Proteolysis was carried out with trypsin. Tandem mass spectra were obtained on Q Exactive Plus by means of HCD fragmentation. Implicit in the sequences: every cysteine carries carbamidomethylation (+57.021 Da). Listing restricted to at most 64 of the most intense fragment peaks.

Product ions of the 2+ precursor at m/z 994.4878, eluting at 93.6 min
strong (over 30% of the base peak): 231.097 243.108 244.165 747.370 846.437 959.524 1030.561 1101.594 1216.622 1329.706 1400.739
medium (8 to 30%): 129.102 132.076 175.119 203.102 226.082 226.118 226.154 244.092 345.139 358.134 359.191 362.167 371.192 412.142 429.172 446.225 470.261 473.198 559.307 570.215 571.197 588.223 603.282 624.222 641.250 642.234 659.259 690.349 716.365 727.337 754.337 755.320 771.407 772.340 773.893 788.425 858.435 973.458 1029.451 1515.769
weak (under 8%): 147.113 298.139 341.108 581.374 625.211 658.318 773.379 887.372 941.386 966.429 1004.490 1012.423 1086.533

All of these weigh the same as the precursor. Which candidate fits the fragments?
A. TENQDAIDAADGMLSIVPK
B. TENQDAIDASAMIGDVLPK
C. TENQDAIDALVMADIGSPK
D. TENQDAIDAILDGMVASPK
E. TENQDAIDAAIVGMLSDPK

Candidate E.

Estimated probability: 99%
Peak assignments: 1216.622 = y12, 244.165 = y2, 747.370 = y7, 846.437 = y8, 1329.706 = y13, 959.524 = y9, 1030.561 = y10, 243.108 = internal NQ, 231.097 = b2, 1400.739 = y14, 1101.594 = y11, 1515.769 = y15, 358.134 = internal NQD, 559.307 = y5, 659.259 = b6, 446.225 = y4, 429.172 = internal NQDA, 642.234 = b6-NH3, 588.223 = b5, 473.198 = b4, 641.250 = b6-H2O, 203.102 = a2, 345.139 = b3, 571.197 = b5-NH3, 226.154 = y2-H2O, 226.082 = internal EN-H2O, 690.349 = y6, 772.340 = b7, 755.320 = b7-NH3, 570.215 = b5-H2O, 754.337 = b7-H2O, 1029.451 = b10, 371.192 = internal AIDA, 244.092 = internal EN, 129.102 = y1-H2O, 359.191 = y3, 1012.423 = b10-NH3, 887.372 = b8, 941.386 = b9-NH3, 147.113 = y1